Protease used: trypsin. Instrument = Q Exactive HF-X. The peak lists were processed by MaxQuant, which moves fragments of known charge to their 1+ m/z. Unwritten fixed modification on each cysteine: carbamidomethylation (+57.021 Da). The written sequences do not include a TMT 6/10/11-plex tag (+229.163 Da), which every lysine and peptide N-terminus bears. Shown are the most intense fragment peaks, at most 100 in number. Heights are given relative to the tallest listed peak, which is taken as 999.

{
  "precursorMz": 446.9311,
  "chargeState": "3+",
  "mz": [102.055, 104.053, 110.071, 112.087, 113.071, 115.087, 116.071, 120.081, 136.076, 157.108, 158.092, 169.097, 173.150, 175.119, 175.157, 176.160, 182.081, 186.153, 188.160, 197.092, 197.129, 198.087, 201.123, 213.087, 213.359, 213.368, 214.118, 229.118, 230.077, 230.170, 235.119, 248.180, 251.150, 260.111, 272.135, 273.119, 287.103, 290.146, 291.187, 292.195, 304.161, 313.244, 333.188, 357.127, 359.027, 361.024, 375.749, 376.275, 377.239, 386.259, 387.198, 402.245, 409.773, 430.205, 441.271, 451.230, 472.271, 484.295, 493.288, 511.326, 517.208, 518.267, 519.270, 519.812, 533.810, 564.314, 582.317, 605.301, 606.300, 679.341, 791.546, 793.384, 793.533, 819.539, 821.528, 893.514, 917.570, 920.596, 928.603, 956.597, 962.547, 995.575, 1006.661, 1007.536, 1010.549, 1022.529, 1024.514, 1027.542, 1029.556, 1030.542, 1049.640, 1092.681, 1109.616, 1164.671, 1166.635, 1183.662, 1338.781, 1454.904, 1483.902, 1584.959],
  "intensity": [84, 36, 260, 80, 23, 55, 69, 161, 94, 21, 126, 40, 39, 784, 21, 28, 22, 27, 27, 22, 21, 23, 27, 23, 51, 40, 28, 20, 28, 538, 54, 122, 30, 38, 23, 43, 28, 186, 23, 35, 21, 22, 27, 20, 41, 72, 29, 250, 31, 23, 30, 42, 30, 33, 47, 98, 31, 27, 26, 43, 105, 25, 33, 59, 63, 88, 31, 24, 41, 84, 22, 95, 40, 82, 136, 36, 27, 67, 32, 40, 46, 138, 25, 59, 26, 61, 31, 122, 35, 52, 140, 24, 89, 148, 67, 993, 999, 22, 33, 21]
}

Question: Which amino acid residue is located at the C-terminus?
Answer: Arginine (R).

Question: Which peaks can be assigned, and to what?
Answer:
1338.781: precursor
175.119: y1
230.170: intact tag
290.146: y2
120.081: immonium F
1164.671: b6
1049.640: b5
821.528: b3
158.092: y1-NH3
102.055: immonium E
112.087: immonium R-NH3
920.596: b4
962.547: y6
273.119: y2-NH3
793.533: a3
377.239: b1
272.135: y2-H2O
157.108: y1-H2O

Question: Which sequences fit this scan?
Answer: FSKVEDR (0.90)

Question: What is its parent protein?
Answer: Unconventional myosin-Id (MYO1D, O94832), residues 869 to 875.

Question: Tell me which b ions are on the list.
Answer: b1, b3, b4, b5 and b6.

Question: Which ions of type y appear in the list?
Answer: y1, y2 and y6.